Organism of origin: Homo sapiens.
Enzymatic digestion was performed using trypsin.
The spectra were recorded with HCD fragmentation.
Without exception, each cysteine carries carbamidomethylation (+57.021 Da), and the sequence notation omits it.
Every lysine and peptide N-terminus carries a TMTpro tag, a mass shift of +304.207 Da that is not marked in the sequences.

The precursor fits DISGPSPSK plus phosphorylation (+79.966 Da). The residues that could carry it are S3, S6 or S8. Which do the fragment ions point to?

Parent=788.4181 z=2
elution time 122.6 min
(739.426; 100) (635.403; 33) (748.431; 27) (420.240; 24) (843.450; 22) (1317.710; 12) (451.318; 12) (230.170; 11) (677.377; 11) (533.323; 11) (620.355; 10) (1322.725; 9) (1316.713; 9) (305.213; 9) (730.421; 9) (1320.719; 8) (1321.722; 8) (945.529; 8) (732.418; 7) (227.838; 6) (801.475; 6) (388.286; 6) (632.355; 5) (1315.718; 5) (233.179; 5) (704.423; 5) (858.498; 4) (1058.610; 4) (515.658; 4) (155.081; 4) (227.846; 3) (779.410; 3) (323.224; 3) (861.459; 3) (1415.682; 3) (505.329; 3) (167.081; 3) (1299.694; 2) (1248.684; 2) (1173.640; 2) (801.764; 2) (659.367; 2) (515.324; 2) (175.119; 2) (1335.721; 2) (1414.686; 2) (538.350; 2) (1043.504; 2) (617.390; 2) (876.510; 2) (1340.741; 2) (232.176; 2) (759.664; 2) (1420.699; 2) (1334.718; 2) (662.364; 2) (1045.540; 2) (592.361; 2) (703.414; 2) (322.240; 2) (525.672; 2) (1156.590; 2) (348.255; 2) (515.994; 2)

S6 fits y2 at 538.350 and y3 at 635.403; the alternative, S8, fails to. There is a fit between b3 at 620.355 and b4 at 677.377 and S6, and none between b3 at 620.355 and b4 at 677.377 and S3. The modification resides on S6; written in full, DISGPS(+79.97)PSK.

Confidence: 99%
Annotated peaks: 155.081 is internal-GP, 305.213 is cleaved tag, 420.240 is b1, 451.318 is y1, 505.329 is a2, 533.323 is b2, 538.350 is y2, 592.361 is a3, 617.390 is y3-H2O, 620.355 is b3, 635.403 is y3, 659.367 is b4-H2O, 677.377 is b4, 704.423 is y4-H3PO4, 739.426 is p-H3PO4++, 779.410 is p-H2O++, 801.475 is y5-H3PO4, 843.450 is b6-H3PO4, 858.498 is y6-H3PO4, 945.529 is y7-H3PO4, 1043.504 is y7, 1058.610 is y8-H3PO4, 1156.590 is y8